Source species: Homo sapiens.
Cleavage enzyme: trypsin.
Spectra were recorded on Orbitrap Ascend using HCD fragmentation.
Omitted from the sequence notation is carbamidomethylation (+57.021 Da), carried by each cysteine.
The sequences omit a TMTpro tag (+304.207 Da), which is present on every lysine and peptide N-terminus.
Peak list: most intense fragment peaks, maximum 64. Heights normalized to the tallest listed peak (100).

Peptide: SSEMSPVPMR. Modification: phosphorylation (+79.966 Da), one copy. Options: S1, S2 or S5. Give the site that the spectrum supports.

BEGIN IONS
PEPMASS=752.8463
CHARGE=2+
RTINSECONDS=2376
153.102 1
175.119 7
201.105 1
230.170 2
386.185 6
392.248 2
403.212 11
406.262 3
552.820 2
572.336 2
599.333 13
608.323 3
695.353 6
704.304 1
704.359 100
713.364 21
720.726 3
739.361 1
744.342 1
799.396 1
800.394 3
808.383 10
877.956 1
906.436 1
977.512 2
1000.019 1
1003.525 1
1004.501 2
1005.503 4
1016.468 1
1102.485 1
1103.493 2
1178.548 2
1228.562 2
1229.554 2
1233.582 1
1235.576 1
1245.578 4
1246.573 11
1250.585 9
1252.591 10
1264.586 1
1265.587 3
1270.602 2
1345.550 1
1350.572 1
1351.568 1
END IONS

The modification is placed on S5, which gives SSEMS[+79.9663]PVPMR. Judged by b3 at 608.323 and b4 at 739.361, the fit is to S5 and not to S2. The evidence from b1 at 392.248, b3 at 608.323 and b4 at 739.361 fits S5 and not S1.

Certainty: 0.99
Annotated peaks: 599.33 -> y5, 403.21 -> y3, 808.38 -> b5-H3PO4, 175.12 -> y1, 386.19 -> y3-NH3, 608.32 -> b3, 1004.50 -> b7-H3PO4, 392.25 -> b1, 744.34 -> precursor-NH3++, 739.36 -> b4, 1102.49 -> b7, 799.40 -> y7-H3PO4